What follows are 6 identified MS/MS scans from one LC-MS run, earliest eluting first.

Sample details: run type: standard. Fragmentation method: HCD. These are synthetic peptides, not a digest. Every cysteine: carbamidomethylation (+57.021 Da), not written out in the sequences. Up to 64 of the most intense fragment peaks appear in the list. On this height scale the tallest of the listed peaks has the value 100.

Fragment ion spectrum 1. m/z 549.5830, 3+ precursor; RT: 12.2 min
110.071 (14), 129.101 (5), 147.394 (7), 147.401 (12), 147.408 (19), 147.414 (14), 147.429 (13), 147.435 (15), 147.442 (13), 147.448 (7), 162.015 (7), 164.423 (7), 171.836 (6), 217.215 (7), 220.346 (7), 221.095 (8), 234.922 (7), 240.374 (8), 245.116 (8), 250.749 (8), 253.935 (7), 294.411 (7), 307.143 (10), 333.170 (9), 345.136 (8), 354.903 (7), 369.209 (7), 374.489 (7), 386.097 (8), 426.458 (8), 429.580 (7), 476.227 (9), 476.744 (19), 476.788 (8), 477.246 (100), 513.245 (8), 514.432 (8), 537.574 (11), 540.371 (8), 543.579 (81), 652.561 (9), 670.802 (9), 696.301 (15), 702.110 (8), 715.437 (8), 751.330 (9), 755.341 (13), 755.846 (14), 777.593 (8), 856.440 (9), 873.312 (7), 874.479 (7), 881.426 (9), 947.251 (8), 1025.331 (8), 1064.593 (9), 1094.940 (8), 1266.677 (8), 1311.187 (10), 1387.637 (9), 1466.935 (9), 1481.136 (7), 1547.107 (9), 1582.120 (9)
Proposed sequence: HSMTHTAGKPYECK
ID confidence: 0.90
Mods: only the fixed ones
Theoretical neutral mass: 1645.7341 Da
Share of listed intensity explained: 24%
Bond coverage: 4 of 13
Annotation:
307.143 y2
696.301 y5
881.426 y7
755.341 y13++
476.227 b9++
670.802 b12++
129.101 y1-H2O
543.579 prec-H2O+++
110.071 immonium H
755.846 y13++ isotope

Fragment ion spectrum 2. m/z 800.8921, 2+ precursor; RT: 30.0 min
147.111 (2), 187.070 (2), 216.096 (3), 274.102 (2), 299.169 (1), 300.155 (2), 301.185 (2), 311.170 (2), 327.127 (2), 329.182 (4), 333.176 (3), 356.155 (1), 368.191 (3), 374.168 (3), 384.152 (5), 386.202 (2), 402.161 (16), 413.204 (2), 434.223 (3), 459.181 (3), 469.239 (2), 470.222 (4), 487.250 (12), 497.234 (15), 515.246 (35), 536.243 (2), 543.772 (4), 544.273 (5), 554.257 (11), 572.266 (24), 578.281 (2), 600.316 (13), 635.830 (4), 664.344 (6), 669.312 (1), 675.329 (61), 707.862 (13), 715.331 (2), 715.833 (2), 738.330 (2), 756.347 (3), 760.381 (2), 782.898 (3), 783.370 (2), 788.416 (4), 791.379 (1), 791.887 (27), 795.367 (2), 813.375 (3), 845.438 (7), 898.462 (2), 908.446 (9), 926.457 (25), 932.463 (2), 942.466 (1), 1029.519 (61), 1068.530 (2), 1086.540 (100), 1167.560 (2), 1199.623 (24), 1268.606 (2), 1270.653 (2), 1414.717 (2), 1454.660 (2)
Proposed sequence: GESGALGPSGLPGSTGEK
ID confidence: 0.99
Mods: none
Theoretical neutral mass: 1599.7740 Da
Share of listed intensity explained: 93%
Bond coverage: 14 of 17
Annotation:
147.111 y1
333.176 y3
434.223 y4
578.281 y6
675.329 y7
788.416 y8
845.438 y9
932.463 y10
1029.519 y11
1086.540 y12
543.772 y12++
1199.623 y13
600.316 y13++
1270.653 y14
635.830 y14++
664.344 y15++
1414.717 y16
707.862 y16++
187.070 b2
274.102 b3
402.161 b5
515.246 b6
572.266 b7
669.312 b8
756.347 b9
813.375 b10
926.457 b11
1167.560 b14
1268.606 b15
1454.660 b17
1068.530 y12-H2O
384.152 b5-H2O
497.234 b6-H2O
554.257 b7-H2O
738.330 b9-H2O
795.367 b10-H2O
908.446 b11-H2O
374.168 a5
487.250 a6
544.273 a7
898.462 a11
791.887 prec-H2O++
216.096 internal-SGA
299.169 internal-GALG
329.182 internal-SGAL

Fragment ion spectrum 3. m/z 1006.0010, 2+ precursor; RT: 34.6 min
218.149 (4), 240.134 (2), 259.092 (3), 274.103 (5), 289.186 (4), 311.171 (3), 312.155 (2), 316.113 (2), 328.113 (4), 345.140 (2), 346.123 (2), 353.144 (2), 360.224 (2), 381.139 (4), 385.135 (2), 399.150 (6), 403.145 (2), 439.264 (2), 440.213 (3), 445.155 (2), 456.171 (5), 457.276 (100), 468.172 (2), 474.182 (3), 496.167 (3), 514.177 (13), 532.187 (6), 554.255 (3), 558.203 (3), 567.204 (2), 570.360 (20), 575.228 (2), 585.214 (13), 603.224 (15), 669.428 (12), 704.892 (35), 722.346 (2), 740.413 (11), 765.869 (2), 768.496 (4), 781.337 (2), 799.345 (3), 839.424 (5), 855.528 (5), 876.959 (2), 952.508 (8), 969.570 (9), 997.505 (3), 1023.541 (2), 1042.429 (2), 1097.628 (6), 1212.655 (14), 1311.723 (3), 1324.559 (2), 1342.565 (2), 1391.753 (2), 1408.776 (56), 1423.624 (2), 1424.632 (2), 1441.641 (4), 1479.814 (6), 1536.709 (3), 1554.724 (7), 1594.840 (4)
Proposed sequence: EESADAPVDQNSVVIPAAAK
ID confidence: 0.99
Mods: none
Theoretical neutral mass: 2009.9906 Da
Share of listed intensity explained: 89%
Bond coverage: 17 of 19
Annotation:
218.149 y2
289.186 y3
360.224 y4
457.276 y5
570.360 y6
669.428 y7
768.496 y8
855.528 y9
969.570 y10
1097.628 y11
1212.655 y12
1311.723 y13
1408.776 y14
704.892 y14++
1479.814 y15
740.413 y15++
1594.840 y16
876.959 y18++
259.092 b2
346.123 b3
532.187 b5
603.224 b6
799.345 b8
1042.429 b10
1342.565 b13
1441.641 b14
1554.724 b15
1391.753 y14-NH3
328.113 b3-H2O
399.150 b4-H2O
514.177 b5-H2O
585.214 b6-H2O
781.337 b8-H2O
1324.559 b13-H2O
1423.624 b14-H2O
1536.709 b15-H2O
575.228 a6
240.134 internal-PAA
274.103 internal-SAD
311.171 internal-PAAA
312.155 internal-PVD
345.140 internal-SADA
403.145 internal-ESAD
440.213 internal-PVDQ
554.255 internal-PVDQN
1424.632 b14-H2O isotope

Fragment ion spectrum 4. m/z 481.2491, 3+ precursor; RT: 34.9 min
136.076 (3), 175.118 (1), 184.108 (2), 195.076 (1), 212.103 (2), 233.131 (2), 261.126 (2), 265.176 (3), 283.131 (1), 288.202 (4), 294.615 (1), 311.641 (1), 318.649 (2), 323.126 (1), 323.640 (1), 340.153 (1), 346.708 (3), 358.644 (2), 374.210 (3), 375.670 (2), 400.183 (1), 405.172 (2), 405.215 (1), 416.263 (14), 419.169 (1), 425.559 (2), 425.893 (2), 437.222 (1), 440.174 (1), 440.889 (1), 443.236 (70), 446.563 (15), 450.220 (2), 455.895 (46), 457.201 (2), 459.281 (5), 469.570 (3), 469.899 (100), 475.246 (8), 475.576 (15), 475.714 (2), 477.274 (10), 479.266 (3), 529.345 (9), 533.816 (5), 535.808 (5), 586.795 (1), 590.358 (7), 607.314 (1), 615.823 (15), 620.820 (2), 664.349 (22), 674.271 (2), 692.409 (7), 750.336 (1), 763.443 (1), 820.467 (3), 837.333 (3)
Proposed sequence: NPCLHGAYLQLR
ID confidence: 0.99
Mods: only the fixed ones
Theoretical neutral mass: 1440.7296 Da
Share of listed intensity explained: 46%
Bond coverage: 11 of 11
Annotation:
175.118 y1
288.202 y2
416.263 y3
529.345 y4
265.176 y4++
692.409 y5
346.708 y5++
763.443 y6
820.467 y7
479.266 y8++
535.808 y9++
615.823 y10++
664.349 y11++
443.236 y11+++
212.103 b2
311.641 b5++
340.153 b6++
750.336 b7
375.670 b7++
457.201 b8++
607.314 y10-NH3++
195.076 b2-NH3
184.108 a2
475.246 prec-H2O+++
475.576 prec-NH3+++
405.215 internal-YLQ
136.076 immonium Y

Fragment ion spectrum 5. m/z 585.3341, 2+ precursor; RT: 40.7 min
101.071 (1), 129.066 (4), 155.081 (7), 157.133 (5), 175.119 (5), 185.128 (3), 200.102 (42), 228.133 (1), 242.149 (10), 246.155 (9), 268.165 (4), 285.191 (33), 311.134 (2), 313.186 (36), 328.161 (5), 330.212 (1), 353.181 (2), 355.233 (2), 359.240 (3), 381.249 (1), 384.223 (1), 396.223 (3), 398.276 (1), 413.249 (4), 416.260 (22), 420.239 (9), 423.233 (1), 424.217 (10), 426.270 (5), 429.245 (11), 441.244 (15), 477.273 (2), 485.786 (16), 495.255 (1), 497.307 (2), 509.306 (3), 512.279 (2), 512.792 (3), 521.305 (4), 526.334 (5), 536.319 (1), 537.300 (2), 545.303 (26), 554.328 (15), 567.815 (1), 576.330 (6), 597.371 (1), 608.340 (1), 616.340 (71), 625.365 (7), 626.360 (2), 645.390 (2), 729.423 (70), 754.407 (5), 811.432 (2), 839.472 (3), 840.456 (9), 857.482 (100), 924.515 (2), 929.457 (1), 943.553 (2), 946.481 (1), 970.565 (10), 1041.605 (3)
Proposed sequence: GAAIQLAEGLAR
ID confidence: 0.99
Mods: none
Theoretical neutral mass: 1168.6564 Da
Share of listed intensity explained: 93%
Bond coverage: 10 of 11
Annotation:
175.119 y1
246.155 y2
359.240 y3
416.260 y4
545.303 y5
616.340 y6
729.423 y7
857.482 y8
429.245 y8++
970.565 y9
485.786 y9++
1041.605 y10
521.305 y10++
129.066 b2
200.102 b3
313.186 b4
441.244 b5
554.328 b6
625.365 b7
754.407 b8
811.432 b9
924.515 b10
839.472 y8-H2O
840.456 y8-NH3
420.239 y8-H2O++
477.273 y9-NH3++
512.792 y10-NH3++
423.233 b5-H2O
424.217 b5-NH3
536.319 b6-H2O
537.300 b6-NH3
608.340 b7-NH3
101.071 a2
285.191 a4
413.249 a5
526.334 a6
597.371 a7
576.330 prec-H2O++
157.133 internal-AI-CO
185.128 internal-AI
242.149 internal-IQ
355.233 internal-IQL
384.223 internal-AAIQ
426.270 internal-AIQL

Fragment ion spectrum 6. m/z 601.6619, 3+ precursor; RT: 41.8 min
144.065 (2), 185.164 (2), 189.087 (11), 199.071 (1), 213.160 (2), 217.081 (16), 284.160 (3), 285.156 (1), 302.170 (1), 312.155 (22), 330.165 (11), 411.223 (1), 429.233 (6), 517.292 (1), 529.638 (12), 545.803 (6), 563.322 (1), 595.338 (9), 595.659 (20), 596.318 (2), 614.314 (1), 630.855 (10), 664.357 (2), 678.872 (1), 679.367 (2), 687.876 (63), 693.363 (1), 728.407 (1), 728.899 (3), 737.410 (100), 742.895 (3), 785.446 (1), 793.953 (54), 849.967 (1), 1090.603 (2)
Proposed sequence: DTIVNAVGASHDIHLLK
ID confidence: 0.90
Mods: none
Theoretical neutral mass: 1801.9686 Da
Share of listed intensity explained: 96%
Bond coverage: 8 of 16
Annotation:
517.292 y9++
1090.603 y10
545.803 y10++
595.338 y11++
630.855 y12++
687.876 y13++
737.410 y14++
793.953 y15++
529.638 y15+++
563.322 y16+++
217.081 b2
330.165 b3
429.233 b4
614.314 b6
678.872 y13-H2O++
679.367 y13-NH3++
728.407 y14-H2O++
728.899 y14-NH3++
785.446 y15-NH3++
199.071 b2-H2O
312.155 b3-H2O
411.223 b4-H2O
189.087 a2
302.170 a3
595.659 prec-H2O+++
185.164 internal-IV-CO
213.160 internal-IV
285.156 internal-VNA